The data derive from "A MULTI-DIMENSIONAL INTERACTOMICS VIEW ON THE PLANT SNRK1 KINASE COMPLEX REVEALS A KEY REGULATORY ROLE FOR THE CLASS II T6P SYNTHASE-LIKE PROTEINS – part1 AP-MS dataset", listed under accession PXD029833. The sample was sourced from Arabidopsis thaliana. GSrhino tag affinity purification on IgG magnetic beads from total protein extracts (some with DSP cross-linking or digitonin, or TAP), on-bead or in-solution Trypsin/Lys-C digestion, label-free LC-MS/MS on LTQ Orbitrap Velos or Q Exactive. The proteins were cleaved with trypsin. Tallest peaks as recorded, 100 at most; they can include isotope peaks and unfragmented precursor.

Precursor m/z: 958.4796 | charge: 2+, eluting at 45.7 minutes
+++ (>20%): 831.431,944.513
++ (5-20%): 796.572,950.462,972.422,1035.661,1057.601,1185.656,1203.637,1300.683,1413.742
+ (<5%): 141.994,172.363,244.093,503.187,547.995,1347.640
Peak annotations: 831.431 [y8], 944.513 [y9], 1057.601 [y10], 1185.656 [y11], 1300.683 [y12], 244.093 [b3], 503.187 [b5]
Assignment: GEGMQLDQLIPNASLSSR
Estimated confidence: high, 90%
Molecular formula: C79H134N24O29S
Explained intensity: 74%
Backbone bonds with an ion: 7 of 17
Precursor neutral mass: 1914.945 Da
Order taken from the database: G1-G3, M4-Q5, P11-R18